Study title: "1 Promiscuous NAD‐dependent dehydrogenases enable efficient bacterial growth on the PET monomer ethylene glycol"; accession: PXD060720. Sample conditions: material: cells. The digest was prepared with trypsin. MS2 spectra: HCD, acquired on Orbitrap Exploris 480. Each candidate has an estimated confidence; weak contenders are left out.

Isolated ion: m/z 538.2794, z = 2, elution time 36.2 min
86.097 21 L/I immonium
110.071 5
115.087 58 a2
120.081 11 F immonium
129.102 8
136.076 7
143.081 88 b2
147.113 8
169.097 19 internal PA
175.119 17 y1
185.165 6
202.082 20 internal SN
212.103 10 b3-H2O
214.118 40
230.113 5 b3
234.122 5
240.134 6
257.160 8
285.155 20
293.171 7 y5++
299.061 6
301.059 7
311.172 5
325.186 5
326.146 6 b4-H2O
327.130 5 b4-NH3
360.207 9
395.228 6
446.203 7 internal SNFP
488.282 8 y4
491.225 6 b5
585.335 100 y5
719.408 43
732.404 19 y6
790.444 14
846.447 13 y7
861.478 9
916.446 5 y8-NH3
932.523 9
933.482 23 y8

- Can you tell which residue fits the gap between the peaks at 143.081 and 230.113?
  For a gap of 87.032, the match is serine (S), with residue mass 87.032.

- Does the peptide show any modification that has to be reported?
  Modifications to report: none.

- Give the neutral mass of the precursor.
  Subtract 1.00728 from the m/z and multiply the result by 2: 1074.544 Da.

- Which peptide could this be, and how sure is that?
  AASNFPAIER, 0.99
Likely interfering peptide: AAAAAPNLTFK [z=2] - y1 147.113, b3 214.118, b4 285.155, y3 395.228, y6 719.408, y7 790.444, y8 861.478, y9 932.523